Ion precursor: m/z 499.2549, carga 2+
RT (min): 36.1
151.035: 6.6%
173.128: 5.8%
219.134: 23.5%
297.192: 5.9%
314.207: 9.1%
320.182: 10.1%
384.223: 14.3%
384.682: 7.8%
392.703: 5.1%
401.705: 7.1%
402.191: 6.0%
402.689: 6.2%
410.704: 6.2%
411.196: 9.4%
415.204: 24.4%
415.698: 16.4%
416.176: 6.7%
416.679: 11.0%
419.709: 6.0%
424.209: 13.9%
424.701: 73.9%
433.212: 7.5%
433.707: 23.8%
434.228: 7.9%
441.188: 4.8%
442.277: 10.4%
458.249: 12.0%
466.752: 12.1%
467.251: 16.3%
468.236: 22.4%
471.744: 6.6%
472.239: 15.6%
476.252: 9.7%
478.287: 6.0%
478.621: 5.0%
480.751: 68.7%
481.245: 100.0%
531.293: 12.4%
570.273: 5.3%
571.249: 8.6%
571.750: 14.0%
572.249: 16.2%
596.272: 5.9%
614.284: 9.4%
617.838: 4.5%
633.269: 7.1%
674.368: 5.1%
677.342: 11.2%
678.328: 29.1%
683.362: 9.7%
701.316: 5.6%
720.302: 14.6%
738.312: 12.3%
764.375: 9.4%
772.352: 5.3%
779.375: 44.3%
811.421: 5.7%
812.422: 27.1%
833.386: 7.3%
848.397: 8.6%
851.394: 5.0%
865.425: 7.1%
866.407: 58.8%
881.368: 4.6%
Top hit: KPASFM[+15.9949]TSI (confident)
Mods: oxidation on M6 | Molecular formula: C44H72N10O14S | Calculated mass: 996.4950 Da | Matched intensity: 37% | Backbone bonds with an ion: 7 of 8 | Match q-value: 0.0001 | Protein: ATP-citrate synthase (ACLY, P53396) | Taxon: Homo sapiens | Residues whose order the peaks leave open: K1-P2
Interpreted peaks: y2 = 219.134, b3 = 297.192, y3 = 320.182, b4 = 384.223, b8-H2O 2+ = 424.701, b8 2+ = 433.707, p-CH4SO 2+ = 467.251, b5 = 531.293, y5-H2O = 596.272, y5 = 614.284, b6 = 678.328, y6 = 701.316, y7 = 772.352, b7 = 779.375, b8-H2O = 848.397, y8-H2O = 851.394, b8 = 866.407

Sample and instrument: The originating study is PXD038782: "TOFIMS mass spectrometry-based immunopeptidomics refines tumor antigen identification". The sample originates from Homo sapiens. Sample details: extract: HLA ligand immunoaffinity purification; method: Orbitrap Fusion Lumos DDA. The samples were not digested with a protease. The peptide ions were fragmented by CID.